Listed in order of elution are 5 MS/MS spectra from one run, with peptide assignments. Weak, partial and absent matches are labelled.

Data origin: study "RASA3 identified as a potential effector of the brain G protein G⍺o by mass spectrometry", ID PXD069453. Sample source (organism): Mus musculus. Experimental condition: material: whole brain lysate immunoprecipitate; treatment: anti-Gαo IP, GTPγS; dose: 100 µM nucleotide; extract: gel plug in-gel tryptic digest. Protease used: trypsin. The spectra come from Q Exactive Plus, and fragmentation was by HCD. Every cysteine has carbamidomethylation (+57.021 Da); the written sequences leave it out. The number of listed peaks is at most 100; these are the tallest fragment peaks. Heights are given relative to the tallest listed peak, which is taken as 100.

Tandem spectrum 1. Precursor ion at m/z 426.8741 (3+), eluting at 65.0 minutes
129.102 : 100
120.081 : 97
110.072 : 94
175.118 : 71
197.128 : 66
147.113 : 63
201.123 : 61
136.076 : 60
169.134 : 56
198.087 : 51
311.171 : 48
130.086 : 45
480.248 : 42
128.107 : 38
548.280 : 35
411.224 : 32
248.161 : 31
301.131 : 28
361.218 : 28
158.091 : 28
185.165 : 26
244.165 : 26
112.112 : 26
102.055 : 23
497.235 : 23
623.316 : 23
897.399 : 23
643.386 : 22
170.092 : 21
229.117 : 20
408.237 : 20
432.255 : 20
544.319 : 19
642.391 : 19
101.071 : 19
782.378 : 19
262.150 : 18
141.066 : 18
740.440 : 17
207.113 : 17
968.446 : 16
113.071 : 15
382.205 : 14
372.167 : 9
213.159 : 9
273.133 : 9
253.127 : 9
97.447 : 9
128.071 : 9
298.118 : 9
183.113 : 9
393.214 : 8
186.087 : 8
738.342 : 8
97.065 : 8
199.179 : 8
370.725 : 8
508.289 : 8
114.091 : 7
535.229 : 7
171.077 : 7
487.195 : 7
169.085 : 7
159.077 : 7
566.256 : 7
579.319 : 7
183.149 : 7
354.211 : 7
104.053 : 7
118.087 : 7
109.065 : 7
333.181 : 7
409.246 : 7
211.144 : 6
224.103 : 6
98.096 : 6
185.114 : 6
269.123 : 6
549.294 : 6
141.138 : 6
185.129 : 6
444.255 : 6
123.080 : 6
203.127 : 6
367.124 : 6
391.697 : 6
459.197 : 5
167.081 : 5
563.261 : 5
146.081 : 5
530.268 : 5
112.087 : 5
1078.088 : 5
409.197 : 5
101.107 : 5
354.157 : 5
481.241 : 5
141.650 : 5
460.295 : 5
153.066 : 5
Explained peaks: {"147.113": "y1 +K", "248.161": "y2 +T", "411.224": "y3 +Y", "548.280": "y4 +H", "782.378": "y6 +SF", "391.697": "y6 2+", "897.399": "y7 +D", "968.446": "y8 +A", "197.128": "b2 +(+26.02)-LG", "311.171": "b3 +N", "382.205": "b4 +A", "497.235": "b5 +D", "129.102": "y1-H2O", "130.086": "y1-NH3", "393.214": "y3-H2O", "530.268": "y4-H2O", "566.256": "b6-H2O", "112.112": "a1", "169.134": "a2", "354.211": "a4", "158.091": "int. NA-CO", "186.087": "int. NA", "273.133": "int. HY-CO", "301.131": "int. HY", "354.157": "int. SFH-H2O", "372.167": "int. SFH", "487.195": "int. DSFH", "535.229": "int. SFHY", "101.107": "immonium K", "110.072": "immonium H", "120.081": "immonium F", "136.076": "immonium Y"}
Top candidate: (+26.02)-LGNADSFHYTK
Assignment confidence: probable, 90%

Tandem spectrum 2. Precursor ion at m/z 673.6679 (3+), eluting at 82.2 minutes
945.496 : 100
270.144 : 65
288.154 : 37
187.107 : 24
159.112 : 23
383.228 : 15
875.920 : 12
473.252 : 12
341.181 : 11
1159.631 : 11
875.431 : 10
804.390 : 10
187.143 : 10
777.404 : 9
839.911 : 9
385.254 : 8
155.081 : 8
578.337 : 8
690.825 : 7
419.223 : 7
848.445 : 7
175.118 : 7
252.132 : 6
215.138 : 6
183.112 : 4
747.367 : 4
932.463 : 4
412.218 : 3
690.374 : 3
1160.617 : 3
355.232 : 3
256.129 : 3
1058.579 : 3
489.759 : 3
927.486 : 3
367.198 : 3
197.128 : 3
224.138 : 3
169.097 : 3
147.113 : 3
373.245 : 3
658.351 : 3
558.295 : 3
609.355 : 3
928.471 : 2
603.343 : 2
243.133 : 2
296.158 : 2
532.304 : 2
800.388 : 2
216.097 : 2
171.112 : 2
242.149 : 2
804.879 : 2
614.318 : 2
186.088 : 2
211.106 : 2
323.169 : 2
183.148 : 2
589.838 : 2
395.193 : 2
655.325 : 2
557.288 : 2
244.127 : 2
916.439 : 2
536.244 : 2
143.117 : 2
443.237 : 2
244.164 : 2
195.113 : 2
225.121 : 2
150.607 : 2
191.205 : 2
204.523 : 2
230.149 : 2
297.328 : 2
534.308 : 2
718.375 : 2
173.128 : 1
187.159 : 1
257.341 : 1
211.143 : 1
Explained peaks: {"175.118": "y1 +R", "578.337": "y5", "489.759": "y8 2+ +ERD", "690.825": "y12 2+", "747.367": "y13 2+ +I", "804.390": "y14 2+ +N", "839.911": "y15 2+ +A", "875.431": "y16 2+ +A", "270.144": "b2 +(+42.01)-IN", "341.181": "b3 +A", "412.218": "b4 +A", "252.132": "b2-H2O", "323.169": "b3-H2O", "395.193": "b4-NH3", "242.149": "a2"}
Top candidate: (+42.01)-INAANIATDDERDKFAGR
Assignment confidence: favoured, 80%

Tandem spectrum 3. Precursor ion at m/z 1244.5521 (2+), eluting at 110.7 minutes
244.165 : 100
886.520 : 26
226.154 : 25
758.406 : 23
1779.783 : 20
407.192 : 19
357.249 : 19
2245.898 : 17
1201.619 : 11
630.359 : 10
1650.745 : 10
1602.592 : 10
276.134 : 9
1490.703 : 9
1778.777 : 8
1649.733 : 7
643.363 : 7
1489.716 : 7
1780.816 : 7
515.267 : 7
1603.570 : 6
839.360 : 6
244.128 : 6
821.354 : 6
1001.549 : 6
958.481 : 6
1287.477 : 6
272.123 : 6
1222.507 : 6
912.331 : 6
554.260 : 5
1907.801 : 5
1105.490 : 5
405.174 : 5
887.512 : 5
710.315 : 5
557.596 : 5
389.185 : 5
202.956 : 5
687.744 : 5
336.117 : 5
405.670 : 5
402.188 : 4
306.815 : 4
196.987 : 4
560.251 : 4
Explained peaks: {"244.165": "y2 +PK", "357.249": "y3 +L", "630.359": "y5 +CL", "886.520": "y8 +KGA", "1001.549": "y9 +D", "1201.619": "y11 +AE", "1489.716": "y13 +CQ", "1649.733": "y14 +C", "1778.777": "y15 +E", "1105.490": "y19 2+", "336.117": "b3 +YN(+0.98)G", "710.315": "b6 +VFQ", "839.360": "b7 +E", "1287.477": "b10 +CCQ", "1602.592": "b13 +AED", "226.154": "y2-H2O", "821.354": "b7-H2O", "244.128": "int. DK", "272.123": "int. N(+0.98)GV", "276.134": "int. FQ", "405.174": "int. FQE", "1650.745": "y14 isotope"}
Top candidate: YN(+0.98)GVFQECCQAEDKGACLLPK
Assignment confidence: secure, 98%

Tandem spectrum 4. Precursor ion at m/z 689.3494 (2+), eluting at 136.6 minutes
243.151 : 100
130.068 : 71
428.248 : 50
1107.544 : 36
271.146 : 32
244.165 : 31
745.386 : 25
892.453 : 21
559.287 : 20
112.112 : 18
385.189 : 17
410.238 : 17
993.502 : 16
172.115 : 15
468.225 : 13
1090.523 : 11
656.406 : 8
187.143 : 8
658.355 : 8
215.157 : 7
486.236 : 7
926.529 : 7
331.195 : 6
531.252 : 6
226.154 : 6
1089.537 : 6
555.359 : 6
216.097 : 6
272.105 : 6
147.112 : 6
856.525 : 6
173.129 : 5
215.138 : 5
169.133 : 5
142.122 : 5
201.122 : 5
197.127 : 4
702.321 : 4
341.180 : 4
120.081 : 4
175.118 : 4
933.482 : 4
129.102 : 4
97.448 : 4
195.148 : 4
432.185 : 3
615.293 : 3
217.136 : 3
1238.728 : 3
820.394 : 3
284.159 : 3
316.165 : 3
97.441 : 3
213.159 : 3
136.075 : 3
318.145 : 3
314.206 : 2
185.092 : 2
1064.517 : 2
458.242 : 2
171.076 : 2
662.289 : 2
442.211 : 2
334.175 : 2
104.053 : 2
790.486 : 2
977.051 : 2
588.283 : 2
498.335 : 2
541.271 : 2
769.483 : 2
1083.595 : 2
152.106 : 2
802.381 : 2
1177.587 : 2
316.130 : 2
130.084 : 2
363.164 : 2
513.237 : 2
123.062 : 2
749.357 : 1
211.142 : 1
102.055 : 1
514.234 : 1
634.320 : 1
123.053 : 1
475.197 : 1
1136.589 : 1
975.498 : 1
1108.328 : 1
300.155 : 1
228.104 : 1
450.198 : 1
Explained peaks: {"147.112": "y1 +K", "244.165": "y2 +P", "331.195": "y3 +S", "428.248": "y4 +P", "559.287": "y5 +M", "658.355": "y6 +V", "745.386": "y7 +S", "892.453": "y8 +F", "993.502": "y9 +T", "1107.544": "y10 +N", "271.146": "b2 +(+26.02)-IM", "385.189": "b3 +N", "486.236": "b4 +T", "129.102": "y1-H2O", "130.084": "y1-NH3", "226.154": "y2-H2O", "410.238": "y4-H2O", "975.498": "y9-H2O", "1089.537": "y10-H2O", "1090.523": "y10-NH3", "468.225": "b4-H2O", "615.293": "b5-H2O", "702.321": "b6-H2O", "802.381": "b7-NH3", "112.112": "a1", "243.151": "a2", "458.242": "a4", "185.092": "int. PS", "216.097": "int. NT", "316.130": "int. MPS", "316.165": "int. FSV-H2O", "318.145": "int. SVM", "334.175": "int. FSV", "363.164": "int. NTF", "450.198": "int. NTFS", "104.053": "immonium M", "120.081": "immonium F"}
Top candidate: (+26.02)-IMNTFSVMPSPK
Assignment confidence: favoured, 80%

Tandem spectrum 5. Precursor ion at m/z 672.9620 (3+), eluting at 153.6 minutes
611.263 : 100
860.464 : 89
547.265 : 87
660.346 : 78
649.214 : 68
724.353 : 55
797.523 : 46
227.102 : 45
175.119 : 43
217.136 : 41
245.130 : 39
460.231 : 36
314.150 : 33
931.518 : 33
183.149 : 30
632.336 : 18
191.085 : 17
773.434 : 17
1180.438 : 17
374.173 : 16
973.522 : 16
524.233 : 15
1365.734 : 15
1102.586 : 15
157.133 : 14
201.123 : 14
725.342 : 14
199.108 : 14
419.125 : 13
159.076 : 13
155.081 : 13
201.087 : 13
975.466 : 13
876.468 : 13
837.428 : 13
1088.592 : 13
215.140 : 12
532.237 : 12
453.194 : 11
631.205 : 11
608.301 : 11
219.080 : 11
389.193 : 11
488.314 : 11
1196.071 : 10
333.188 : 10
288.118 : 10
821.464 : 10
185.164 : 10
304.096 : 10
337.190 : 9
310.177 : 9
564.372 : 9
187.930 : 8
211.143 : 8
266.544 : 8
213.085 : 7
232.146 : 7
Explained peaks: {"175.119": "y1 +R", "453.194": "y3 +MM(+15.99)", "227.102": "y3 2+", "524.233": "y4 +A", "611.263": "y5 +S", "724.353": "y6 +L", "837.428": "y7 +L", "304.096": "b2 +(+43.01)-ME", "419.125": "b3 +D", "649.214": "b5 +TE", "1180.438": "b10", "460.231": "y4-CH4SO", "547.265": "y5-CH4SO", "660.346": "y6-CH4SO", "773.434": "y7-CH4SO", "631.205": "b5-H2O", "288.118": "int. SAE", "374.173": "int. EPF", "532.237": "int. PFSAE"}
Top candidate: (+43.01)-MEDTEPFSAELLSAMM(+15.99)R
Assignment confidence: uncertain, 50%
Alternative assignments: (+43.01)-MEDTEPFSAELLSAM(+15.99)MR [uncertain, 40%]
Positional isomers that this scan does not fully resolve.